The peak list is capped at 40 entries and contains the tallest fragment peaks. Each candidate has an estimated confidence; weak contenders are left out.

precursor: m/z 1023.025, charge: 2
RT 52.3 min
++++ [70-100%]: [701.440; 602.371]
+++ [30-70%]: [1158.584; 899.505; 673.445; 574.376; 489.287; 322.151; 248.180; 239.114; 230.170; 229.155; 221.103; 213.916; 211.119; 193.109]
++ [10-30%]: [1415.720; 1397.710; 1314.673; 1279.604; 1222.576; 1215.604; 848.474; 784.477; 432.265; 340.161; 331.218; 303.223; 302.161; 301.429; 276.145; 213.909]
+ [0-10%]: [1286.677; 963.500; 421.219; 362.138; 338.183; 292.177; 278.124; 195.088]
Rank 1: [TMT6plex]-TTGIVM[Oxidation]DSGDGVTHTVPI, confident, 99%
Modified residues: a TMT 6/10/11-plex tag on the N-terminus and oxidation on M6 | Formula: C84[13C]4H146N21[15N]O31S | Calculated monoisotopic mass: 2044.0350 Da | Matched intensity: 66% | Bond coverage: 10 of 17 | Peptide ends: one end was not made by the enzyme | Residues the ladder does not order: S8-D10, V12-V16, P17-I18
Ion assignments: 229.155 -> y(2) | 230.170 -> tag ion | 303.223 -> a(1) | 322.151 -> internal-THT-H2O | 331.218 -> b(1) | 338.183 -> internal-VTH | 340.161 -> internal-THT | 362.138 -> internal-VM[Oxidation]D | 432.265 -> b(2) | 489.287 -> b(3) | 574.376 -> a(4) | 602.371 -> b(4) | 673.445 -> a(5) | 701.440 -> b(5) | 784.477 -> b(6)-CH4SO | 848.474 -> b(6) | 899.505 -> b(7)-CH4SO | 963.500 -> b(7) | 1158.584 -> b(10)-CH4SO | 1215.604 -> b(11)-CH4SO | 1222.576 -> b(10) | 1279.604 -> b(11) | 1314.673 -> b(12)-CH4SO | 1415.720 -> b(13)-CH4SO

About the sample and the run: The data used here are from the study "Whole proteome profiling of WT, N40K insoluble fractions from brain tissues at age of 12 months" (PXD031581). The sample is from Mus musculus. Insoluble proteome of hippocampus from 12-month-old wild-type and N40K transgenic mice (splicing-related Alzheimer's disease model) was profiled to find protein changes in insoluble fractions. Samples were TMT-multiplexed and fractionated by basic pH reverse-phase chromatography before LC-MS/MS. Experimental condition: run type: fraction series; material: hippocampus; time: 12 months of age; extract: RIPA-insoluble fraction (8 M urea, 2% SDS); tmt mix: wild type and N40K transgenic; fraction: 36. For digestion, trypsin was used. Data were collected with HCD fragmentation on Q Exactive HF.